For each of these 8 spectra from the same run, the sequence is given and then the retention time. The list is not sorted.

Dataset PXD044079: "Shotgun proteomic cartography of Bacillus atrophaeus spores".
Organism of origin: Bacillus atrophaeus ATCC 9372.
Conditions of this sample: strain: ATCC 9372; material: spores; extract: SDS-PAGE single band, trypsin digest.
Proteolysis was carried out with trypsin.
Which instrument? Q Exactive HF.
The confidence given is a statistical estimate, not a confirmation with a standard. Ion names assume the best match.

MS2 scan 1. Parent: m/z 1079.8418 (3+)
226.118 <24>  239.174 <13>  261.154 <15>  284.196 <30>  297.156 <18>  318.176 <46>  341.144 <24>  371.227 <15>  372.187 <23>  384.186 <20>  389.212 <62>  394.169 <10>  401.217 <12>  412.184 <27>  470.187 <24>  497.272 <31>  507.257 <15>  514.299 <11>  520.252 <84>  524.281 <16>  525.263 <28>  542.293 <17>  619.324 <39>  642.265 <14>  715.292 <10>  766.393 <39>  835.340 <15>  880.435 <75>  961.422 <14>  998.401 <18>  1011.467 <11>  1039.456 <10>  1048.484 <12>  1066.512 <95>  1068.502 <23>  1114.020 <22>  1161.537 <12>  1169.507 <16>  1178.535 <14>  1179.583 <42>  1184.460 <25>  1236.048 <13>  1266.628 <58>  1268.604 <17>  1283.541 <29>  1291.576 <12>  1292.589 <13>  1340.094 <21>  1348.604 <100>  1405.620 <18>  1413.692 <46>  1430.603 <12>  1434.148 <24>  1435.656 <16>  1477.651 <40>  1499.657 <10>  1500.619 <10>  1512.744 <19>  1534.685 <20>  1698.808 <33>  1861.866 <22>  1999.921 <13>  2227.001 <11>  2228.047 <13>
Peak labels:
m/z 261.154: y2 +NK
m/z 318.176: y3 +G
m/z 389.212: y4 +A
m/z 520.252: y5 +M
m/z 619.324: y6 +V
m/z 766.393: y7 +F
m/z 880.435: y8 +N
m/z 1066.512: y9 +W
m/z 1179.583: y10 +L
m/z 1266.628: y11 +S
m/z 1413.692: y12 +F
m/z 1512.744: y13 +V
m/z 1698.808: y15 +GE
m/z 1861.866: y16 +Y
m/z 1114.020: y19^2 +PMH
m/z 1178.535: y20^2 +E
m/z 1236.048: y21^2 +D
m/z 1348.604: y23^2 +PQ
m/z 1405.620: y24^2 +N
m/z 1434.148: y25^2 +G
m/z 1477.651: y26^2 +S
m/z 284.196: b3 +GIL
m/z 371.227: b4 +S
m/z 542.293: b6 +GN
m/z 1011.467: b10
m/z 372.187: y4-NH3
m/z 1291.576: y22-NH3^2
m/z 1340.094: y23-NH3^2
m/z 524.281: b6-H2O
m/z 525.263: b6-NH3
m/z 514.299: a6
m/z 226.118: int. PQ
m/z 341.144: int. PQD
m/z 470.187: int. PQDE
Peptide: GILSGNPQDEPMHYGEVFSLWNFVMAGNK, 99%
Retention time: 120.6 min

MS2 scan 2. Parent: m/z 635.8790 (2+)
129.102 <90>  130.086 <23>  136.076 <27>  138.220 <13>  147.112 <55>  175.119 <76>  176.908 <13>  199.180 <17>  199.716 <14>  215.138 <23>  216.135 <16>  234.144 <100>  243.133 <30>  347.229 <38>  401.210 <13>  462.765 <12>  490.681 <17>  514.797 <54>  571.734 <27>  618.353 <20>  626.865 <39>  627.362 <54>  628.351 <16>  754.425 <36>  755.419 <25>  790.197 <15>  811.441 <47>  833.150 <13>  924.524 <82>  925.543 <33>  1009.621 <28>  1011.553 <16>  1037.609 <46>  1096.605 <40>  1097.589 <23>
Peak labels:
m/z 147.112: y1 +K
m/z 234.144: y2 +S
m/z 347.229: y3 +I
m/z 754.425: b6
m/z 811.441: b7 +G
m/z 924.524: b8 +I
m/z 462.765: b8^2
m/z 1037.609: b9 +I
m/z 129.102: y1-H2O
m/z 130.086: y1-NH3
m/z 216.135: y2-H2O
m/z 626.865: p-H2O^2
m/z 627.362: p-NH3^2
m/z 215.138: int. IE-CO
m/z 243.133: int. IE
Peptide: QRQVIEGIISK, 99%
Retention time: 50.6 min

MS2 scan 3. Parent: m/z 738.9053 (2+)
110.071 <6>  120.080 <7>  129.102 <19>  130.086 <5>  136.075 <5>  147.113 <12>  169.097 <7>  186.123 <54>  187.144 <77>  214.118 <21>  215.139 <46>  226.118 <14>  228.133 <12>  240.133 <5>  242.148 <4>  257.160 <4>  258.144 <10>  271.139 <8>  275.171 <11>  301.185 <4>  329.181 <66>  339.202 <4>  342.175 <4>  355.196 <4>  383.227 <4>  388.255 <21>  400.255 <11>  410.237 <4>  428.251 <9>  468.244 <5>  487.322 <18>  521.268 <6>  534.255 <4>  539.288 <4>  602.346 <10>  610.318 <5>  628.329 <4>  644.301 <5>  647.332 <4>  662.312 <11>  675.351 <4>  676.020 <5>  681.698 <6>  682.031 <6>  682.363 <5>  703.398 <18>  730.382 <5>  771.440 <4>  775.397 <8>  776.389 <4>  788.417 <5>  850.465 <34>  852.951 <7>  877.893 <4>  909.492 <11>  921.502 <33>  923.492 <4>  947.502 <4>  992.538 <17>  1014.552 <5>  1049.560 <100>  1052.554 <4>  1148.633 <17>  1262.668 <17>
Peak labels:
m/z 147.113: y1 +K
m/z 275.171: y2 +Q
m/z 388.255: y3 +L
m/z 487.322: y4 +V
m/z 602.346: y5 +D
m/z 703.398: y6 +T
m/z 850.465: y7 +F
m/z 921.502: y8 +A
m/z 992.538: y9 +A
m/z 1049.560: y10 +G
m/z 1148.633: y11 +V
m/z 1262.668: y12 +N
m/z 215.139: b2 +TL
m/z 329.181: b3 +N
m/z 428.251: b4 +V
m/z 129.102: y1-H2O
m/z 130.086: y1-NH3
m/z 257.160: y2-H2O
m/z 258.144: y2-NH3
m/z 410.237: b4-H2O
m/z 468.244: b5-NH3
m/z 610.318: b7-NH3
m/z 187.144: a2
m/z 301.185: a3
m/z 400.255: a4
m/z 186.123: int. NV-CO
m/z 214.118: int. NV
m/z 228.133: int. LN
m/z 242.148: int. LQ
m/z 271.139: int. NVG
m/z 342.175: int. NVGA
m/z 120.080: immonium F
Peptide: TLNVGAAFTDVLQK, 99%
Retention time: 108.4 min

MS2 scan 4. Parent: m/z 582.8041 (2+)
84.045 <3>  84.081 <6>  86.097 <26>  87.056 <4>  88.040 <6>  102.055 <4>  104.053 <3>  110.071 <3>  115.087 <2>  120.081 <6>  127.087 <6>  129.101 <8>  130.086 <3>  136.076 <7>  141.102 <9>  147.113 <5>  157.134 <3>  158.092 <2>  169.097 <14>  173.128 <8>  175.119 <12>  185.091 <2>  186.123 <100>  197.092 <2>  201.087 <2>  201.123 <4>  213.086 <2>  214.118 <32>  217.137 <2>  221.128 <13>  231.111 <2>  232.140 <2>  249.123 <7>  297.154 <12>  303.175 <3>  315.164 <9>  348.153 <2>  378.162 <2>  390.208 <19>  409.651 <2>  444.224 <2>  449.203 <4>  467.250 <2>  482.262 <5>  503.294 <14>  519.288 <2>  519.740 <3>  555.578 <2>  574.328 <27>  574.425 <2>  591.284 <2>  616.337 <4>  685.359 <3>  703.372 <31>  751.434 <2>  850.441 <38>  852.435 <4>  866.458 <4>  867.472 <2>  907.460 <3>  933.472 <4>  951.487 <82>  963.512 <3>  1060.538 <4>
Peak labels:
m/z 175.119: y1 +R
m/z 232.140: y2 +G
m/z 303.175: y3 +A
m/z 390.208: y4 +S
m/z 503.294: y5 +I
m/z 574.328: y6 +A
m/z 703.372: y7 +E
m/z 850.441: y8 +F
m/z 951.487: y9 +T
m/z 214.118: b2 +NV
m/z 315.164: b3 +T
m/z 933.472: b9
m/z 158.092: y1-NH3
m/z 685.359: y7-H2O
m/z 197.092: b2-NH3
m/z 297.154: b3-H2O
m/z 444.224: b4-H2O
m/z 87.056: a1
m/z 186.123: a2
m/z 173.128: int. VT-CO
m/z 201.087: int. EA
m/z 201.123: int. VT
m/z 221.128: int. TF-CO
m/z 231.111: int. TF-H2O
m/z 249.123: int. TF
m/z 348.153: int. FEA
m/z 449.203: int. TFEA
m/z 84.045: immonium E-H2O
m/z 86.097: immonium L/I
m/z 102.055: immonium E
m/z 120.081: immonium F
Peptide: NVTFEAISAGR, 99%
Retention time: 70.8 min

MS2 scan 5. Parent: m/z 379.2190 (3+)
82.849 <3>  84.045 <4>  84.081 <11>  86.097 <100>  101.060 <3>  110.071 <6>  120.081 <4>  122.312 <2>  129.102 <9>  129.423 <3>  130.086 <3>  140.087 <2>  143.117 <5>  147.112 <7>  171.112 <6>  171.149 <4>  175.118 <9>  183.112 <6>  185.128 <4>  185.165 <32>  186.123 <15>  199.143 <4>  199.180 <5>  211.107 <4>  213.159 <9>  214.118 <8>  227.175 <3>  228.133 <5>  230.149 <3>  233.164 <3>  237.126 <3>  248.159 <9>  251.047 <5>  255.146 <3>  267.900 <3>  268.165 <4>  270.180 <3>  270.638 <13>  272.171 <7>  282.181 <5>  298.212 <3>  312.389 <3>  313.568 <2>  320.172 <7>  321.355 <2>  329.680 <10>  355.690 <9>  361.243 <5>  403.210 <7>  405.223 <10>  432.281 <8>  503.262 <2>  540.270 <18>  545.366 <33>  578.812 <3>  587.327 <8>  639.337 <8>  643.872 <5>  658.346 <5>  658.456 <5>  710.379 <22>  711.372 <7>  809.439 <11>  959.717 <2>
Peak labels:
m/z 175.118: y1 +R
m/z 272.171: y2 +P
m/z 403.210: y3 +M
m/z 540.270: y4 +H
m/z 270.638: y4^2
m/z 639.337: y5 +V
m/z 320.172: y5^2
m/z 710.379: y6 +A
m/z 355.690: y6^2
m/z 809.439: y7 +V
m/z 405.223: y7^2
m/z 228.133: b2 +LN
m/z 255.146: y2-NH3
m/z 503.262: y9-NH3^2
m/z 211.107: b2-NH3
m/z 143.117: int. VA-CO
m/z 171.112: int. VA
m/z 171.149: int. VV-CO
m/z 186.123: int. NV-CO
m/z 199.143: int. VV
m/z 214.118: int. NV
m/z 270.180: int. VVA
m/z 86.097: immonium L/I
m/z 110.071: immonium H
Peptide: LNVVAVHMPR, 99%
Retention time: 61.5 min

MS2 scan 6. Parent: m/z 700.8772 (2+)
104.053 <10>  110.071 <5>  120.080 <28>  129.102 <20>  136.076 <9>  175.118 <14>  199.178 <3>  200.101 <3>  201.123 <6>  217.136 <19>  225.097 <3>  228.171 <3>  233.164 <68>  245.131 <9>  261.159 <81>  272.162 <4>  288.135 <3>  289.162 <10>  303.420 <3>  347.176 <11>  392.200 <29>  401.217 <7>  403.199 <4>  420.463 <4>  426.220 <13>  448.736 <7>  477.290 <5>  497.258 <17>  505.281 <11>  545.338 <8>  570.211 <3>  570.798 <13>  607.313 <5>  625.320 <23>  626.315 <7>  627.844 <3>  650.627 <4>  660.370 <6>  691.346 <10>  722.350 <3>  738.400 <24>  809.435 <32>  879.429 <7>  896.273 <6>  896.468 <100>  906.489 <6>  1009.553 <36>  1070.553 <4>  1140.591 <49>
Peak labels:
m/z 175.118: y1 +R
m/z 289.162: y2 +N
m/z 426.220: y3 +H
m/z 497.258: y4 +A
m/z 625.320: y5 +Q
m/z 738.400: y6 +L
m/z 809.435: y7 +A
m/z 896.468: y8 +S
m/z 448.736: y8^2
m/z 1009.553: y9 +I
m/z 1140.591: y10 +M
m/z 570.798: y10^2
m/z 261.159: b2 +FI
m/z 392.200: b3 +M
m/z 505.281: b4 +I
m/z 233.164: a2
m/z 477.290: a4
m/z 200.101: int. QA
m/z 201.123: int. IS
m/z 217.136: int. IM-CO
m/z 245.131: int. IM
m/z 403.199: int. MISA
m/z 104.053: immonium M
m/z 110.071: immonium H
m/z 120.080: immonium F
Peptide: FIMISALQAHNR, 99%
Retention time: 77.4 min

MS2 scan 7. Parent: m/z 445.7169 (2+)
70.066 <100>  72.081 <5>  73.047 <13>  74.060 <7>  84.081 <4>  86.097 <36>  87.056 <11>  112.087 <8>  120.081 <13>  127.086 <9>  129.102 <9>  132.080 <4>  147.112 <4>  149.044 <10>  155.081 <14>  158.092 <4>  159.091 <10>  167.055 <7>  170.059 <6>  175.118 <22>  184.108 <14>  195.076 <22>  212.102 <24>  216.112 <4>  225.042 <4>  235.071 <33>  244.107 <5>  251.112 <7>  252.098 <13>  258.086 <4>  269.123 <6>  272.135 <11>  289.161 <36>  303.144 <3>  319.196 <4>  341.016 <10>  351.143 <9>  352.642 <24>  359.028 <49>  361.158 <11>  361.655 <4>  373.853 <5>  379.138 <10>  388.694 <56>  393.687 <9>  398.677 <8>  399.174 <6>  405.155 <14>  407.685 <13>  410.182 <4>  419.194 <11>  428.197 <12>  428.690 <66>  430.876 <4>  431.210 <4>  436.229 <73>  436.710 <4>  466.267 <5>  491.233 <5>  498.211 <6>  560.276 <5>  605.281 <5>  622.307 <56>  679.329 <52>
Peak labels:
m/z 175.118: y1 +R
m/z 289.161: y2 +N
m/z 436.229: y3 +F
m/z 622.307: y4 +W
m/z 679.329: y5 +G
m/z 388.694: y6^2 +P
m/z 212.102: b2 +NP
m/z 269.123: b3 +G
m/z 158.092: y1-NH3
m/z 272.135: y2-NH3
m/z 605.281: y4-NH3
m/z 303.144: y4-NH3^2
m/z 195.076: b2-NH3
m/z 251.112: b3-H2O
m/z 252.098: b3-NH3
m/z 87.056: a1
m/z 184.108: a2
m/z 436.710: p-H2O^2
m/z 127.086: int. PG-CO
m/z 155.081: int. PG
m/z 216.112: int. GW-CO
m/z 244.107: int. GW
m/z 70.066: immonium P
m/z 112.087: immonium R-NH3
m/z 120.081: immonium F
m/z 159.091: immonium W
Peptide: NPGWFNR, 99%
Retention time: 59.0 min

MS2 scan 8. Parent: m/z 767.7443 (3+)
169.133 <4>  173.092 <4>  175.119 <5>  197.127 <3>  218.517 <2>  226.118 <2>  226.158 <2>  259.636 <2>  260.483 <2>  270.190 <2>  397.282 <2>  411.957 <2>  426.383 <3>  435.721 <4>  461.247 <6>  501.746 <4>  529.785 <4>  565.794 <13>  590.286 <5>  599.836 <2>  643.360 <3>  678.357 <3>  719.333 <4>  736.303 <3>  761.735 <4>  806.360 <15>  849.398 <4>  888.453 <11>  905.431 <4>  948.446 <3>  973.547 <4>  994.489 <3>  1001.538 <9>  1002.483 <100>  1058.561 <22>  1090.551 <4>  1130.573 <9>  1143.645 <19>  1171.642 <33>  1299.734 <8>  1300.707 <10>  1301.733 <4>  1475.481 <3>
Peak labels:
m/z 175.119: y1 +R
m/z 461.247: y4 +GTQ
m/z 590.286: y5 +E
m/z 719.333: y6 +E
m/z 806.360: y7 +S
m/z 905.431: y8 +V
m/z 1002.483: y9 +P
m/z 501.746: y9^2
m/z 1130.573: y10 +K
m/z 565.794: y10^2
m/z 270.190: b2 +IR
m/z 643.360: b5 +FPE
m/z 888.453: b8 +TSG
m/z 1001.538: b9 +I
m/z 1058.561: b10 +G
m/z 529.785: b10^2
m/z 1171.642: b11 +I
m/z 1299.734: b12 +K
m/z 435.721: b8-H2O^2
m/z 973.547: a9
m/z 1143.645: a11
m/z 761.735: p-H2O^3
m/z 169.133: int. PV-CO
m/z 197.127: int. PV
Peptide: IRFPETSGIGIKPVSEEGTQR, 99%
Retention time: 71.5 min